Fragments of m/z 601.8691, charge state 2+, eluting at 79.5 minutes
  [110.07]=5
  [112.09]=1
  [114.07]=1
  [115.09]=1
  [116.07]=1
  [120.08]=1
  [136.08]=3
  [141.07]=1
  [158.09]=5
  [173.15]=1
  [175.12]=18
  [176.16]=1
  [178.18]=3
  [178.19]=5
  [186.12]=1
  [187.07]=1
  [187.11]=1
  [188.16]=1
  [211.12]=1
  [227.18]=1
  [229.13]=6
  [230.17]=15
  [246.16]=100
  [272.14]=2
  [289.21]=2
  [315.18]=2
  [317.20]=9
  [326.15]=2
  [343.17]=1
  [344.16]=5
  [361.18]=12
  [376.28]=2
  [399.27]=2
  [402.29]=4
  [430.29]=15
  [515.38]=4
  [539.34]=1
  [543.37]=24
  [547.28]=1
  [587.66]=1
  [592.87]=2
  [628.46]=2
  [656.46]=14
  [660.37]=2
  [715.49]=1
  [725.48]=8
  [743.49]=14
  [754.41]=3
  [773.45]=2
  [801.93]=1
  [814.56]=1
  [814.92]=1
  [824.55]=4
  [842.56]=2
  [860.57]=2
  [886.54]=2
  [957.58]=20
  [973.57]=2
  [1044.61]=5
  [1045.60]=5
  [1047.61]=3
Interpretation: (tmt)-SLLLSVN(deam)AR
ID confidence: 0.99
Mass error: +0.3 ppm | Backbone bonds with an ion: 8 of 8 | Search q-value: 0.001 | Protein's organism: Homo sapiens | Observed mass: 1201.724 Da | Stretches of unproven order: none
What each peak is:
  [110.07]=5 unassigned
  [112.09]=1 imm. R-NH3
  [114.07]=1 unassigned
  [115.09]=1 unassigned
  [116.07]=1 unassigned
  [120.08]=1 unassigned
  [136.08]=3 unassigned
  [141.07]=1 unassigned
  [158.09]=5 y1-NH3
  [173.15]=1 unassigned
  [175.12]=18 y1
  [176.16]=1 unassigned
  [178.18]=3 unassigned
  [178.19]=5 unassigned
  [186.12]=1 unassigned
  [187.07]=1 int N(deam)A
  [187.11]=1 int SV
  [188.16]=1 unassigned
  [211.12]=1 unassigned
  [227.18]=1 int LL
  [229.13]=6 y2-NH3
  [230.17]=15 cleaved tag
  [246.16]=100 y2
  [272.14]=2 unassigned
  [289.21]=2 a1
  [315.18]=2 unassigned
  [317.20]=9 b1
  [326.15]=2 unassigned
  [343.17]=1 y3-H2O
  [344.16]=5 y3-NH3
  [361.18]=12 y3
  [376.28]=2 unassigned
  [399.27]=2 unassigned
  [402.29]=4 a2
  [430.29]=15 b2
  [515.38]=4 a3
  [539.34]=1 unassigned
  [543.37]=24 b3
  [547.28]=1 y5
  [587.66]=1 unassigned
  [592.87]=2 precursor-H2O^2
  [628.46]=2 a4
  [656.46]=14 b4
  [660.37]=2 y6
  [715.49]=1 a5
  [725.48]=8 b5-H2O
  [743.49]=14 b5
  [754.41]=3 unassigned
  [773.45]=2 y7
  [801.93]=1 unassigned
  [814.56]=1 a6
  [814.92]=1 unassigned
  [824.55]=4 b6-H2O
  [842.56]=2 b6
  [860.57]=2 unassigned
  [886.54]=2 y8
  [957.58]=20 b7
  [973.57]=2 unassigned
  [1044.61]=5 unassigned
  [1045.60]=5 unassigned
  [1047.61]=3 unassigned

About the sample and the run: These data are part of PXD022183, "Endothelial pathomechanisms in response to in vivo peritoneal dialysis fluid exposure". The sample derives from Homo sapiens. Digest: trypsin. How were the spectra acquired? On Q Exactive, using HCD.